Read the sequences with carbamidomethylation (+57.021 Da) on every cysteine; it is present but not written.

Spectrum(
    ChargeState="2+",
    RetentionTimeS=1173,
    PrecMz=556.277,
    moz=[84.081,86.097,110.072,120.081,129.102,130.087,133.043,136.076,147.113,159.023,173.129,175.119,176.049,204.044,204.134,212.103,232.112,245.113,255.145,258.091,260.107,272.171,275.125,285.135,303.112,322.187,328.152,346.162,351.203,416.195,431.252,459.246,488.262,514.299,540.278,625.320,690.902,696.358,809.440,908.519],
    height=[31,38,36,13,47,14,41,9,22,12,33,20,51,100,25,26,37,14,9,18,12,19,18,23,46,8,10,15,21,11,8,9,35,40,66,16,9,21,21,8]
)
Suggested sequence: [Carbamyl]-CVLAHHFGK - 0.99
Mods: carbamylation on the N-terminus | Molecular formula: C49H74N16O12S | Theoretical neutral mass: 1110.5393 Da | Explained intensity: 65% | Backbone bonds with an ion: 8 of 8 | Taxon: Homo sapiens | Measured neutral mass: 1110.539 Da | Stretches of unproven order: none
Identified fragments: 84.081 (imm K-NH3), 86.097 (imm L/I), 110.072 (imm H), 120.081 (imm F), 129.102 (y(1)-H2O+), 130.087 (y(1)-NH3+), 133.043 (imm C(cam)), 147.113 (y(1)+), 176.049 (a(1)+), 204.044 (b(1)+), 204.134 (y(2)+), 275.125 (HH internal), 285.135 (HF internal), 303.112 (b(2)+), 322.187 (LAH internal), 346.162 (AHH internal), 351.203 (y(3)+), 416.195 (b(3)+), 459.246 (LAHH internal), 488.262 (y(4)+), 625.320 (y(5)+), 696.358 (y(6)+), 809.440 (y(7)+)

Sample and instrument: The sample originates from Homo sapiens. Tissue protein digested; peptides fractionated by basic reversed-phase LC into 12 fractions; label-free LC-MS/MS on Q Exactive (data-dependent acquisition), duplicate injections. The sample: material: lung tissue; clinical group: lung squamous cell carcinoma tumor; method: label-free LC-MS/MS, Q Exactive, basic reversed-phase fractionation; fraction: bRPLC fraction 08. Fragmentation | HCD.